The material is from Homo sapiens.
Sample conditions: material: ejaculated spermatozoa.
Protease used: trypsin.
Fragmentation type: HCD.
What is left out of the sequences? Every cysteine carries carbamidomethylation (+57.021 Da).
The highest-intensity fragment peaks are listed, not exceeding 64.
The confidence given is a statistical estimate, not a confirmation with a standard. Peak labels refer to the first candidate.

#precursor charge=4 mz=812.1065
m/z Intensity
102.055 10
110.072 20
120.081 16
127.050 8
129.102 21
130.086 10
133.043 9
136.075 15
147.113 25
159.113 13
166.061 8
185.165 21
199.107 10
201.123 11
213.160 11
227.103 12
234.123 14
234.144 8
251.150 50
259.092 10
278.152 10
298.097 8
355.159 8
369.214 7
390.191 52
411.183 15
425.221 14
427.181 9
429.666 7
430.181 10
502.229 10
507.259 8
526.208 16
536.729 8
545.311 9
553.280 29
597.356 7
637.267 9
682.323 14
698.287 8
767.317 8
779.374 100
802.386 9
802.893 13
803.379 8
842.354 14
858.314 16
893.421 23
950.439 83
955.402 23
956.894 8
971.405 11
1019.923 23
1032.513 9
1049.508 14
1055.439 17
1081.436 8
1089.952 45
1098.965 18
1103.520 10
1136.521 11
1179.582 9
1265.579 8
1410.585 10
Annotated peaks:
147.113 → y1
278.152 → y2
425.221 → y3
553.280 → y5
682.323 → y6
779.374 → y7
390.191 → y7^2
893.421 → y8
950.439 → y9
1049.508 → y10
251.150 → b2
411.183 → b3
526.208 → b4
698.287 → b6
858.314 → b7
429.666 → b7^2
971.405 → b8
536.729 → b9^2
637.267 → b11^2
842.354 → b14^2
955.402 → b16^2
1019.923 → b17^2
1055.439 → b18^2
1098.965 → b19^2
129.102 → y1-18
130.086 → y1-17
1089.952 → b19-18^2
199.107 → int PE-28
201.123 → int SI
227.103 → int PE
259.092 → int EE
298.097 → int HC
355.159 → int PEGA
427.181 → int PEEA
502.229 → int PEGAF
102.055 → immonium E
110.072 → immonium H
120.081 → immonium F
133.043 → immonium C(cam)
Likeliest peptide: LHCN[Deamidated]TACLTNSIHCPEEASVGNPEGAFMK
ID confidence: 0.99
Could also be: none close
Mods: deamidation on N4 | Molecular formula: C134H209N39O47S4 | Mass error: -2.4 ppm | Explained intensity: 76% | Cleavages seen: 21 of 28 | Species: Homo sapiens | Observed mass: 3244.397 Da